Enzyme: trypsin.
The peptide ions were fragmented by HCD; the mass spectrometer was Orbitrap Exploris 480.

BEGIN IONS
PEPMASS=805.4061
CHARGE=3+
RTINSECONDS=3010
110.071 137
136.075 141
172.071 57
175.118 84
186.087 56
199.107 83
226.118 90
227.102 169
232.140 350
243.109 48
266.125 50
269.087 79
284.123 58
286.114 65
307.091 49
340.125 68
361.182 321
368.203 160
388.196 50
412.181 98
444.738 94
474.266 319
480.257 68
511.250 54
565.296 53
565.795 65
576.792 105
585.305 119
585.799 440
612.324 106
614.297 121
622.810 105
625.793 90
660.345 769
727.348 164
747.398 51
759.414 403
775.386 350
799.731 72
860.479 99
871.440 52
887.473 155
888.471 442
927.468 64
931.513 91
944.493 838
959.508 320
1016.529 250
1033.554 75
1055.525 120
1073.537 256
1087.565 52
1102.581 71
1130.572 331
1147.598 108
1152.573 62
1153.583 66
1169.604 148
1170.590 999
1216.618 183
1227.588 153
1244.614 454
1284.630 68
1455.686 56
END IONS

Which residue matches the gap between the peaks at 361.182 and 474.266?
The gap comes to 113.084. The residue that fits is leucine or isoleucine (L/I), residue mass 113.084.

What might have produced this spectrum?
NPRPFYLAGNNPQ(+0.98)GQVWIEGR
ID confidence: 98%
Also possible: nothing close

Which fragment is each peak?
136.08: immonium Y
172.07: internal GN
175.12: y1
186.09: internal GQ
199.11: internal PQ(+0.98)-CO
227.10: internal PQ(+0.98)
232.14: y2
243.11: internal AGN
284.12: internal PQ(+0.98)G
286.11: internal GNN
361.18: y3
368.20: b3
388.20: b6²⁺
412.18: internal PQ(+0.98)GQ
444.74: b7²⁺
474.27: y4
480.26: b8²⁺
511.25: internal PQ(+0.98)GQV
565.80: b10²⁺
576.79: y10-H2O²⁺
585.80: y10²⁺
612.32: b5
614.30: b11-NH3²⁺
622.81: b11²⁺
660.35: y5
727.35: b13-NH3²⁺
759.41: y6
775.39: b6
799.73: prec-NH3³⁺
860.48: a7
871.44: b7-NH3
887.47: y7
888.47: b7
927.47: y8-NH3
931.51: a8
944.49: y8
959.51: b8
1016.53: b9
1055.53: y9-H2O
1073.54: y9
1102.58: a10
1130.57: b10
1152.57: y10-H2O
1153.58: y10-H2O iso1
1170.59: y10
1216.62: a11
1227.59: b11-NH3
1244.61: b11
1284.63: y11
1455.69: y13

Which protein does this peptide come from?
Cruciferin BnC1 (BnC1, P33523, Brassica napus), residues 214 to 234; it is shared, with other genes numbering 8.

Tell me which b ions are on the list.
b3, b5, b6, b7, b8, b9, b10 and b11.